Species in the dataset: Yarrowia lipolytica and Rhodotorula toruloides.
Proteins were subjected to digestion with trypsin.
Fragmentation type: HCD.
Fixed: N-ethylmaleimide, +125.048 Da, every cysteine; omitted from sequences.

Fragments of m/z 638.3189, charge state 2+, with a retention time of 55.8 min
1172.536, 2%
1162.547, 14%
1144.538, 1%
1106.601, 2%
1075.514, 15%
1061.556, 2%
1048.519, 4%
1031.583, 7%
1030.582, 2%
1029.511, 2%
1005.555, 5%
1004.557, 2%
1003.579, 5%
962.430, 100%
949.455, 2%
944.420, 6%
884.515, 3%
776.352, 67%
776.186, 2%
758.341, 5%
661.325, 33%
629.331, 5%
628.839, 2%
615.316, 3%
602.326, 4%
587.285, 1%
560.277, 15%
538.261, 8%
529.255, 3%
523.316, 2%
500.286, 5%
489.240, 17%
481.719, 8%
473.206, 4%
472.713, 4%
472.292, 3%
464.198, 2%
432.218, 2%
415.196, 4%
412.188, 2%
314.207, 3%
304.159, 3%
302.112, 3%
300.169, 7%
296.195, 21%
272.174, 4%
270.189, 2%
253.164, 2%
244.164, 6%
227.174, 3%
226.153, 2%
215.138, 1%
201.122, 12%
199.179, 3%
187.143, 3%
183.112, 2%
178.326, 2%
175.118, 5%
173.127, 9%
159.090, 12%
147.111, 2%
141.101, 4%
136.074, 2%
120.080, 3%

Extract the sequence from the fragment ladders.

The 2+ precursor at m/z 638.3189 corresponds to a neutral mass of 1274.623 Da.

y ladder, starting at 19.018 for water plus a proton, read from the C-terminus:
y1 175.118: +156.100 = R
y2 304.159: +129.041 = E
y3 432.218: +128.059 = Q
y4 489.240: +57.022 = G
y5 560.277: +71.037 = A
y6 661.325: +101.048 = T
y7 776.352: +115.027 = D
y8 962.430: +186.078 = W
y9 1075.514: +113.084 = L/I
y10 1162.547: +87.033 = S
Between the last y ion and the whole peptide (MH+): 113.08 = L/I

b ions read from the N-terminal end; the starting point is a proton (1.007):
b2 201.122: +200.115 = maybe L/I + S, or T + V; order not shown
b3 314.207: +113.085 = L/I
b4 500.286: +186.079 = W
b5 615.316: +115.030 = D

The matched sequence, LSIWDTAGQER, has a theoretical mass of 1274.626 Da. Telling L from I takes more than these masses.

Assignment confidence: 99%
Ion assignments:
159.090: imm. W
173.127: a2
175.118: y1
183.112: b2-H2O
201.122: b2
272.174: internal IW-CO
296.195: b3-H2O
300.169: internal IW
302.112: internal WD
304.159: y2
314.207: b3
415.196: y3-NH3
432.218: y3
472.292: a4
472.713: y8-H2O^2
473.206: y8-NH3^2
481.719: y8^2
489.240: y4
500.286: b4
529.255: y9-H2O^2
538.261: y9^2
560.277: y5
615.316: b5
661.325: y6
758.341: y7-H2O
776.352: y7
944.420: y8-H2O
962.430: y8
1075.514: y9
1144.538: y10-H2O
1162.547: y10